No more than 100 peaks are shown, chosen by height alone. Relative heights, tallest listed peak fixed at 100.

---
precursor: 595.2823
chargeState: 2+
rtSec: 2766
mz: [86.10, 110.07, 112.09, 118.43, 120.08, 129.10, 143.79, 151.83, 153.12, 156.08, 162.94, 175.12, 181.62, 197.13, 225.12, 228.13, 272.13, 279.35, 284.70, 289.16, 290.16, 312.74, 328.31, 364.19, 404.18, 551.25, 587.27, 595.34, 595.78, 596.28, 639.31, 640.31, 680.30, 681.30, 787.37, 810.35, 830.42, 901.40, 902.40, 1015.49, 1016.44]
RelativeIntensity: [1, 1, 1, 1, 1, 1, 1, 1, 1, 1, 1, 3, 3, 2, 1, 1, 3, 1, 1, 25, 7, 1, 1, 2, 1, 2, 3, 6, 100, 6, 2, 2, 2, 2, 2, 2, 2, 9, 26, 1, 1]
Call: [Gln->pyro-Glu]-QLREEFDNR [very high, 99%]
Modifications: cyclisation to pyroglutamate on the N-terminus; Formula: C50H76N16O18; Precursor mass error: -1.9 ppm; Matched intensity: 28%; Bonds covered: 6 of 8; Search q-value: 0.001
Ions assigned:
175.12	y1+
289.16	y2+
404.18	y3+
551.25	y4+
680.30	y5+
225.12	b2+
639.31	b5+
901.40	b7+
272.13	y2-NH3+
364.19	b3-NH3+
197.13	a2+
86.10	imm. L/I
112.09	imm. R-NH3
120.08	imm. F
290.16	y2+ isotope
681.30	y5+ isotope

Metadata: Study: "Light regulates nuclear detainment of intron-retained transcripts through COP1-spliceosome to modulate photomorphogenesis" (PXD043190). In terms of species, the sample is from Arabidopsis thaliana. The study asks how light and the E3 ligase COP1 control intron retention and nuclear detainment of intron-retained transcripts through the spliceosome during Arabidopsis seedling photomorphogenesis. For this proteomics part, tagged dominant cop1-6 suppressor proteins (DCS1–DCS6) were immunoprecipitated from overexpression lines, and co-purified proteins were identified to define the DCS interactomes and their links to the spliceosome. Recorded for this sample: genotype: DCS1 overexpression (YFP tag); treatment: immunoprecipitation bait DCS1 (YFP tag). Peptides were produced with trypsin as the protease. Acquisition details: instrument Orbitrap Fusion, fragmentation HCD.